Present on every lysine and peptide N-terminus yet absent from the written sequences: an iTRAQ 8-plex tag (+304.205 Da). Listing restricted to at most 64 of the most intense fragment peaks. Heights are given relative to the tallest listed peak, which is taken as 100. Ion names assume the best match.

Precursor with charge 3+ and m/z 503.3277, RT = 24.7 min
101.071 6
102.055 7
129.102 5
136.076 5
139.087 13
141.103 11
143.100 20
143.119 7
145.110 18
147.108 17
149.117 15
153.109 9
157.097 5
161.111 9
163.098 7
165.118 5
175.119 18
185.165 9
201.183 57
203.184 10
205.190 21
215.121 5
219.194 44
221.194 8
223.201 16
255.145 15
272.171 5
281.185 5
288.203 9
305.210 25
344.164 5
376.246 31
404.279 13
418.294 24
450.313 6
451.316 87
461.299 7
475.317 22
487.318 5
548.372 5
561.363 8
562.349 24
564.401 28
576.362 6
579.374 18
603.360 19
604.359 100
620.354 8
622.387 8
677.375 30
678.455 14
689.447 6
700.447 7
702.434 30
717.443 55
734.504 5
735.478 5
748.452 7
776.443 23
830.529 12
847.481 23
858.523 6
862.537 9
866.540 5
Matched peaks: y1 451.32, y2 579.37, b1 376.25, b2 475.32, b3 604.36, b4 717.44, b5 830.53, y2-H2O 561.36, y2-NH3 562.35, a3 576.36, a4 689.45, immonium Q 101.07, immonium E 102.06, whole tag 305.21
Proposed sequence: AVEIIVQK, very strong
PTMs: only the fixed ones; Calculated monoisotopic mass: 1506.9595 Da; Intensity explained: 38%; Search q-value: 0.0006; Neutral mass: 1506.961 Da
Likely co-fragmented peptide: LSDGVAVLK, charge 3, m/z 503.98; its peaks: y2 564.40, b3 620.35, b4 677.38, y4 734.50, b5 776.44, b6 847.48

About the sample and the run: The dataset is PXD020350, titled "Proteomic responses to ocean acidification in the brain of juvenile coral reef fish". The origin of the sample is Acanthochromis polyacanthus. The sample: material: whole brain; time: juvenile, 5 weeks old; extract: protein, tryptic peptides, SCX fractionated; mixed channels: control and elevated CO2 (short-term, long-term, inter-generational) for sensitive and tolerant parental phenotypes. Proteolysis: trypsin. Recorded on Q Exactive HF.